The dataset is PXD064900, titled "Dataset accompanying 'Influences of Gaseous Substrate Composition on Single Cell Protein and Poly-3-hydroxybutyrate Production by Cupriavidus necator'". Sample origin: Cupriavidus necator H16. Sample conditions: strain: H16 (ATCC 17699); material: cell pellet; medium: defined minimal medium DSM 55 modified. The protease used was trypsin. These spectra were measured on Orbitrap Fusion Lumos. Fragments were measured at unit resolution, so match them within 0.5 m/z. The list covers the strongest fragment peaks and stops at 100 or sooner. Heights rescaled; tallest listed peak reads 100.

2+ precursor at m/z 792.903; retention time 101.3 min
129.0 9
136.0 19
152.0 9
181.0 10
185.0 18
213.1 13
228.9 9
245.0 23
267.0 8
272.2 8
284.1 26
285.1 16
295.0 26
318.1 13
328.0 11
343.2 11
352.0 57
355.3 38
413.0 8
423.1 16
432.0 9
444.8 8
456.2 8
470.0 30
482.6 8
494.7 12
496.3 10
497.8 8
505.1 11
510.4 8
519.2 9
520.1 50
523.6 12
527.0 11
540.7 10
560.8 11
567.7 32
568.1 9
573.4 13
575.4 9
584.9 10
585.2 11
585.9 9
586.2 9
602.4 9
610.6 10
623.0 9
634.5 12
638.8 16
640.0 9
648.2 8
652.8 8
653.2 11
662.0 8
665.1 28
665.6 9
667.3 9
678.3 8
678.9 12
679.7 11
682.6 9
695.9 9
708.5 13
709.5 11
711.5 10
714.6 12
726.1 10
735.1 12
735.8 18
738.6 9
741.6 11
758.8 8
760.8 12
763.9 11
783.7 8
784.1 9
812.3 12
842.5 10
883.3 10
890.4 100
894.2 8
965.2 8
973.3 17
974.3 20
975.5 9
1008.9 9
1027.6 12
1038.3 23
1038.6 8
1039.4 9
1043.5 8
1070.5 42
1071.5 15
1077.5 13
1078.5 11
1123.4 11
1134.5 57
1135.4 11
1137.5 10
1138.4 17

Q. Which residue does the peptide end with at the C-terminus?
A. It is arginine (R).

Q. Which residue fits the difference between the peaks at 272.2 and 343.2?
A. The two peaks differ by 71.0; this matches alanine (A), residue mass 71.0.

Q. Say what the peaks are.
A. 272.2 y(2) | 343.2 y(3) | 890.4 y(10) | 519.2 y(11)²⁺ | 1134.5 y(12) | 567.7 y(12)²⁺ | 295.0 b(2) | 352.0 b(3) | 678.3 b(6)-NH3 | 1070.5 b(11)-H2O | 267.0 a(2) | 423.1 a(4) | 520.1 a(5) | 667.3 a(6) | 784.1 prec-H2O²⁺ | 1071.5 b(11)-H2O isotope | 1135.4 y(12) isotope

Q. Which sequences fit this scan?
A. FFGVPM(ox)PGAPAPGAPR
Est. probability: 0.99